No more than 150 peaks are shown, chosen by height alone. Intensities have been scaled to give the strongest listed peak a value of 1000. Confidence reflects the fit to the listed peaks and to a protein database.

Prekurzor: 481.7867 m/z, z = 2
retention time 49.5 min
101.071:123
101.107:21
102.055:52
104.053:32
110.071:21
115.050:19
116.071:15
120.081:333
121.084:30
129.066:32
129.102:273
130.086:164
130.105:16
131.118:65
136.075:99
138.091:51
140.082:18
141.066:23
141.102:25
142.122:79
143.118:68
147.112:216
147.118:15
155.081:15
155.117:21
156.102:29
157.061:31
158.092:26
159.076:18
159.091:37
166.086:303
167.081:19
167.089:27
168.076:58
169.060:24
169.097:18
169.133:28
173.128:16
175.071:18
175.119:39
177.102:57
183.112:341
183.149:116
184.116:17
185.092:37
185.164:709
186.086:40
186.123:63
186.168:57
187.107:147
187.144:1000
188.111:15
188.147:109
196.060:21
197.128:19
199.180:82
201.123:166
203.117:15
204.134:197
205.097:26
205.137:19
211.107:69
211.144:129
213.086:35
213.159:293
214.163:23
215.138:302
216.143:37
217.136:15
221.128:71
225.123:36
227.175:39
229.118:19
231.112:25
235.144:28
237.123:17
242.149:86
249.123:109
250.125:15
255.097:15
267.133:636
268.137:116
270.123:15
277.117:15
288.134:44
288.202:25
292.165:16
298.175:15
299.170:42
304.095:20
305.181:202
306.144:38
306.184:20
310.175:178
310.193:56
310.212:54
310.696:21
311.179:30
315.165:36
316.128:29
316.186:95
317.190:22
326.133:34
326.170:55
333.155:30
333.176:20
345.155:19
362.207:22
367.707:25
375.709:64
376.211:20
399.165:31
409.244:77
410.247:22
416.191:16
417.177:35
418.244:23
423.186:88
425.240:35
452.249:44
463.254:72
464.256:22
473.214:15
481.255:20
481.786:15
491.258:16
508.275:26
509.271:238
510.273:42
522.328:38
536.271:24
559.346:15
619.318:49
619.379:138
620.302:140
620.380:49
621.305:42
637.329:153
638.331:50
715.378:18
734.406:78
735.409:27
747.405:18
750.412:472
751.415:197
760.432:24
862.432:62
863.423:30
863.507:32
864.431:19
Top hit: VIIQGFTGK
Posterior probability: 0.99
PTMs: none
Backbone bonds with an ion: 7 of 8
Protein match: Succinate--CoA ligase [ADP/GDP-forming] subunit alpha, mitochondrial (Bm13824, A0A1I9GBB4)
Residues: 96-104
Protein's organism: Brugia malayi
Observed mass: 961.559 Da
Fragment ions:
  101.07 imm Q
  101.11 imm K
  120.08 imm F
  121.08 imm F isotope
  129.10 y1-H2O
  130.09 y1-NH3
  130.11 y1-H2O isotope
  147.11 y1
  185.16 a2
  186.12 y2-H2O
  186.17 a2 isotope
  187.11 y2-NH3
  188.11 y2-NH3 isotope
  204.13 y2
  205.14 y2 isotope
  213.16 b2
  214.16 b2 isotope
  288.13 int(GFT-H2O)
  299.17 int(IQG)
  305.18 y3
  306.14 int(GFT)
  306.18 y3 isotope
  333.16 int(QGF)
  375.71 y7^2
  376.21 y7^2 isotope
  452.25 y4
  481.79 prec^2
  491.26 y5-H2O
  509.27 y5
  510.27 y5 isotope
  619.32 y6-H2O
  620.30 y6-NH3
  621.31 y6-NH3 isotope
  637.33 y6
  638.33 y6 isotope
  750.41 y7
  751.42 y7 isotope

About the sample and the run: The sample is from Brugia malayi. Worm lysis in SDS/DTT, FASP trypsin digestion, optional Fbs1-GYR N-glycopeptide enrichment, PNGase F deglycosylation in 18O water; nanoLC C18 (Aurora 25 cm) 180 min gradient, Q Exactive, top-10 stepped-energy HCD, technical triplicates. Recorded for this sample: material: microfilariae; time: microfilariae; treatment: PNGase F deglycosylation in 18O water; extract: total tryptic peptides (no enrichment). The proteins underwent trypsin digestion. Spectra were acquired by HCD fragmentation; the instrument was Q Exactive.